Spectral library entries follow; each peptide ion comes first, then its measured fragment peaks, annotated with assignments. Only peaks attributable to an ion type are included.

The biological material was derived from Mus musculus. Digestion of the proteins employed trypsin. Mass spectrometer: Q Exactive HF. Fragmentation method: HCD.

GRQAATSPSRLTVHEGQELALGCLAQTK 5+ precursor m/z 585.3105
101.07, 8 "immonium Q"; 102.06, 3 "immonium E"; 110.07, 7 "immonium H"; 129.10, 8 "y1-H2O"; 130.09, 4 "y1-NH3"; 147.11, 10 "y1";
242.15, 6 "int ALG"; 248.16, 7 "y2"; 274.12, 4 "int LGC"; 376.22, 4 "y3"; 447.26, 17 "y4"; 531.28, 3 "b15^3+";
550.29, 5 "b16^3+"; 560.34, 8 "y5"; 592.97, 19 "b17^3+"; 635.99, 100 "b18^3+"; 663.36, 13 "y6"; 673.68, 47 "b19^3+";
697.36, 32 "b20^3+"; 702.36, 3 "y7-H2O"; 720.37, 36 "y7"; 731.90, 8 "b14^2+"; 796.42, 4 "b15^2+"; 796.92, 5 "b15^2+ M+1";
833.46, 7 "y8"; 904.49, 3 "y9"; 953.48, 5 "b18^2+"
Match confidence: very high, 99%

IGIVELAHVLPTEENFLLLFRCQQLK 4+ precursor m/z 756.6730
110.07, 23 "immonium H"; 120.08, 37 "immonium F"; 129.10, 32 "y1-H2O"; 130.09, 27 "y1-NH3"; 143.12, 17 "a2"; 147.11, 65 "y1";
171.11, 52 "b2"; 260.20, 21 "y2"; 284.20, 29 "b3"; 308.17, 13 "y7^3+"; 417.25, 14 "b8^2+"; 421.26, 12 "y10^3+";
660.36, 23 "y16^3+"; 833.48, 13 "b8"; 881.14, 15 "y22^3+"; 890.97, 15 "y14^2+"; 891.48, 21 "y14^2+ M+1"; 914.17, 23 "y23^3+";
922.49, 29 "y7"; 932.56, 52 "b9"; 941.50, 19 "y15^2+"; 942.00, 25 "y15^2+ M+1"; 970.88, 35 "y25^3+"; 971.20, 80 "y25^3+ M+1";
990.02, 100 "y16^2+"; 1035.57, 27 "y8"; 1046.57, 69 "y17^2+"; 1096.09, 25 "y18^2+"; 1148.65, 26 "y9"; 1164.63, 17 "y19^2+";
1165.12, 28 "y19^2+ M+1"
Match confidence: very high, 99%

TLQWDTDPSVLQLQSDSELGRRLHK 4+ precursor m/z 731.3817
101.07, 34 "immonium Q"; 110.07, 8 "immonium H"; 129.10, 19 "y1-H2O"; 130.09, 7 "y1-NH3"; 147.11, 15 "y1"; 157.10, 6 "int PS-CO";
159.09, 10 "immonium W"; 167.08, 9 "int PS-H2O"; 185.09, 6 "int PS"; 185.16, 5 "int VL-CO"; 187.14, 52 "a2"; 197.13, 6 "b2-H2O";
213.16, 5 "int VL"; 215.14, 23 "b2"; 217.08, 6 "int DT"; 242.15, 19 "int LQ"; 266.15, 6 "int PSV-H2O"; 284.16, 6 "int PSV";
343.20, 21 "b3"; 518.19, 9 "int WDTD"; 525.30, 5 "int PSVLQ"; 529.27, 5 "b4"; 548.32, 21 "y9^2+"; 605.83, 6 "y10^2+";
649.35, 35 "y11^2+"; 688.38, 14 "y18^3+"; 704.37, 8 "y12-H2O^2+"; 704.87, 15 "y12-NH3^2+"; 713.38, 63 "y12^2+"; 745.36, 6 "b6";
761.41, 15 "y13-NH3^2+"; 769.92, 100 "y13^2+"; 824.94, 12 "y14-H2O^2+"; 825.44, 35 "y14-NH3^2+"; 833.95, 74 "y14^2+"; 860.38, 17 "b7";
881.97, 8 "y15-NH3^2+"; 890.49, 65 "y15^2+"; 940.02, 11 "y16^2+"; 983.54, 11 "y17^2+"; 1023.07, 5 "y18-H2O^2+"; 1023.55, 11 "y18-NH3^2+";
1026.46, 14 "b9-H2O"; 1032.07, 33 "y18^2+"; 1032.58, 50 "y18^2+ M+1"; 1044.47, 9 "b9"; 1089.58, 9 "y19^2+"; 1125.53, 7 "b10-H2O";
1140.11, 5 "y20^2+"; 1143.52, 9 "b10"; 1197.62, 7 "y21^2+"
Match confidence: very high, 99%